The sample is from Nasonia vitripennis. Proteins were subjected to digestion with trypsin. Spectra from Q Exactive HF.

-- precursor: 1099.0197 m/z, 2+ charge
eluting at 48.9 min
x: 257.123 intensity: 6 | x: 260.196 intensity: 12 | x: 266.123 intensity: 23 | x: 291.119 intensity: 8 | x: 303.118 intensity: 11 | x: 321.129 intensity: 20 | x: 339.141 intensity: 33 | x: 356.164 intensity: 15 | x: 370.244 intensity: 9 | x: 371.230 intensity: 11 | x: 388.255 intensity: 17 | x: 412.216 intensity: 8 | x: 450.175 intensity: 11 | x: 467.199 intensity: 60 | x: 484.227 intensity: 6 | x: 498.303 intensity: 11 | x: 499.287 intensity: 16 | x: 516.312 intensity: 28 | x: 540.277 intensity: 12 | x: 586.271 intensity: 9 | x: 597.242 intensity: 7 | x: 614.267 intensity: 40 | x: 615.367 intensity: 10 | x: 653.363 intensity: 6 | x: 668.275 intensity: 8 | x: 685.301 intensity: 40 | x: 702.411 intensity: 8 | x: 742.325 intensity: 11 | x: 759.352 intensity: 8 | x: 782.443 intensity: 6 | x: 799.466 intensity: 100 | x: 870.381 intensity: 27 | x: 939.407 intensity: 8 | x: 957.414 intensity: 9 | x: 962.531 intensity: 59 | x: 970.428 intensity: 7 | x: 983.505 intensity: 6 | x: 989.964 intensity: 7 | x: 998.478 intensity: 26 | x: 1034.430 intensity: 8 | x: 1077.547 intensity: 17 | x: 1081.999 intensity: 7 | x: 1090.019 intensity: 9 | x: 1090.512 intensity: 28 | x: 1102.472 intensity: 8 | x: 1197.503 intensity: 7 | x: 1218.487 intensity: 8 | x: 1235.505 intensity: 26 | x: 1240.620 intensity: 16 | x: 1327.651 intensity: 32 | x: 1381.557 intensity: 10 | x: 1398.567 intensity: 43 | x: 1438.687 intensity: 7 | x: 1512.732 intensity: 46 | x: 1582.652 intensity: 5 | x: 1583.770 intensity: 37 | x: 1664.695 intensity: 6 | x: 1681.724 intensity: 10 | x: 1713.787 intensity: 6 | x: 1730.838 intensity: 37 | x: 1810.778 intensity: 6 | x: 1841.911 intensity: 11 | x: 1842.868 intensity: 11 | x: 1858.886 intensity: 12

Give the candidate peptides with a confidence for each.
1. NSHQFAGQSYDYPSVQQLK (99%)

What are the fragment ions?
- 260.196: y2
- 388.255: y3
- 516.312: y4
- 702.411: y6
- 799.466: y7
- 962.531: y8
- 1077.547: y9
- 1240.620: y10
- 1327.651: y11
- 1512.732: y13
- 1583.770: y14
- 1730.838: y15
- 1858.886: y16
- 998.478: y17(2+)
- 339.141: b3
- 467.199: b4
- 614.267: b5
- 685.301: b6
- 742.325: b7
- 870.381: b8
- 957.414: b9
- 1235.505: b11
- 1398.567: b12
- 1582.652: b14
- 1681.724: b15
- 370.244: y3-H2O
- 371.230: y3-NH3
- 498.303: y4-H2O
- 499.287: y4-NH3
- 782.443: y7-NH3
- 1438.687: y12-NH3
- 989.964: y17-NH3(2+)
- 321.129: b3-H2O
- 450.175: b4-NH3
- 597.242: b5-NH3
- 668.275: b6-NH3
- 939.407: b9-H2O
- 1102.472: b10-H2O
- 1218.487: b11-NH3
- 1664.695: b15-NH3
- 586.271: a5
- 1090.019: parent-H2O(2+)
- 1090.512: parent-NH3(2+)
- 257.123: int. QQ
- 266.123: int. HQ
- 412.216: int. PSVQ
- 484.227: int. HQFA
- 540.277: int. PSVQQ
- 653.363: int. PSVQQL